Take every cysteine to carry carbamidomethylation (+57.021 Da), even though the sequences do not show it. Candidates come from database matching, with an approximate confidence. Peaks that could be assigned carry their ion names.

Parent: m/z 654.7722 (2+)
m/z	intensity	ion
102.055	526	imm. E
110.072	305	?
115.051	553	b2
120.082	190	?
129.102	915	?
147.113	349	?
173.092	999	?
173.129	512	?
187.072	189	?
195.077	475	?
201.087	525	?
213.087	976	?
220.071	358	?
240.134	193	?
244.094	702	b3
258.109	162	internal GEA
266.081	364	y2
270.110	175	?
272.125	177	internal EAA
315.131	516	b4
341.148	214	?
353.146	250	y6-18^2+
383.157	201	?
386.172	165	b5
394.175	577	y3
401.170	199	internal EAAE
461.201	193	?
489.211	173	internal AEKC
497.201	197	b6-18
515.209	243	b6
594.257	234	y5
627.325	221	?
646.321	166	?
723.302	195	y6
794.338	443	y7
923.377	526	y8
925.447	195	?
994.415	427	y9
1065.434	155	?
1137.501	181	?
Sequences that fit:
#1 GGEAAEAEAEKCS | confident, 99%
Calculated mass: 1307.5300 Da
Precursor error: -0.1 ppm
Matched intensity: 46%
Cleavages seen: 9 of 12
Source protein: Metallothionein-3 (MT3, P25713)
Location: 53-65
Taxon: Homo sapiens
Peptide ends: one end was not made by the enzyme
Residues whose order the peaks leave open: A9-E10, C12-S13

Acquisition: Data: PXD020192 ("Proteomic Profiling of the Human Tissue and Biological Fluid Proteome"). The sample originates from Homo sapiens. Sample conditions: material: medulla oblongata; clinical group: normal. Digestion of the proteins employed trypsin. Which instrument and fragmentation? Q Exactive HF and HCD.